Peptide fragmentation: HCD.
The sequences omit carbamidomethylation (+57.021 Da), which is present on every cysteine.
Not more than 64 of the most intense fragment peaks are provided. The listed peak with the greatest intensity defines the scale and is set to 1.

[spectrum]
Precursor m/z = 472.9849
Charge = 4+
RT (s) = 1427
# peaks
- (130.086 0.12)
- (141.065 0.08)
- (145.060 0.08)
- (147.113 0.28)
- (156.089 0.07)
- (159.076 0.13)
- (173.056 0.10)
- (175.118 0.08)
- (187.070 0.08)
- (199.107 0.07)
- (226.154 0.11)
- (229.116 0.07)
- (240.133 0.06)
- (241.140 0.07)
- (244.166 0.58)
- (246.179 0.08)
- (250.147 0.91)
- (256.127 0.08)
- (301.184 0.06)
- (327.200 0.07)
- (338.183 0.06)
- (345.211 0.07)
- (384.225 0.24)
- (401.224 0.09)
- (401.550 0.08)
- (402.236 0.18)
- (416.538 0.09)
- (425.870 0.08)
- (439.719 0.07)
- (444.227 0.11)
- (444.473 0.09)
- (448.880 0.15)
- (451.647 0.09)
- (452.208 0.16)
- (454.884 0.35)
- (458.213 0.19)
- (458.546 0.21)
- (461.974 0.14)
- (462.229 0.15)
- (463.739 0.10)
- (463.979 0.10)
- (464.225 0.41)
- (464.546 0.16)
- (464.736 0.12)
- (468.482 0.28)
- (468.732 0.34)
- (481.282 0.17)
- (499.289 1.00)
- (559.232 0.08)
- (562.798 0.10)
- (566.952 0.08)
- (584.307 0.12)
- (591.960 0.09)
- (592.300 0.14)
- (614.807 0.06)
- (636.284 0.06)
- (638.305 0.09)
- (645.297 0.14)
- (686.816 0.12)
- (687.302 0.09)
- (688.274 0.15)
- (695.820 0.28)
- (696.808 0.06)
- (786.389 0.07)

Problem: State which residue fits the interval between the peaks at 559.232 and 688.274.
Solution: Spacing 129.042 -> glutamate (E), residue mass 129.043.

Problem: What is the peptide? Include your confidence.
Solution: DGEKEESKKEETPGTPK (99%)

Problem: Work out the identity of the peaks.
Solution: {"130.086": "y1-NH3+", "141.065": "int. GT-H2O", "145.060": "a2+", "147.113": "y1+", "159.076": "int. GT", "173.056": "b2+", "187.070": "int. GE", "199.107": "int. TP", "226.154": "y2-H2O+", "241.140": "y5-H2O++", "244.166": "y2+", "250.147": "y5++", "256.127": "int. TPG", "327.200": "y3-H2O+", "345.211": "y3+", "384.225": "y4-H2O+", "401.224": "y11+++", "402.236": "y4+", "444.227": "y12+++", "452.208": "b8++", "468.482": "parent-H2O++++", "468.732": "parent-NH3++++", "481.282": "y5-H2O+", "499.289": "y5+", "559.232": "b5+", "591.960": "y16+++", "636.284": "b11-H2O++", "645.297": "b11++", "686.816": "b12-H2O++", "687.302": "b12-NH3++", "688.274": "b6+", "695.820": "b12++"}

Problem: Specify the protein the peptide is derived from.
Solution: Translocation protein SEC62 (SEC62, Q99442), residues 144 to 160.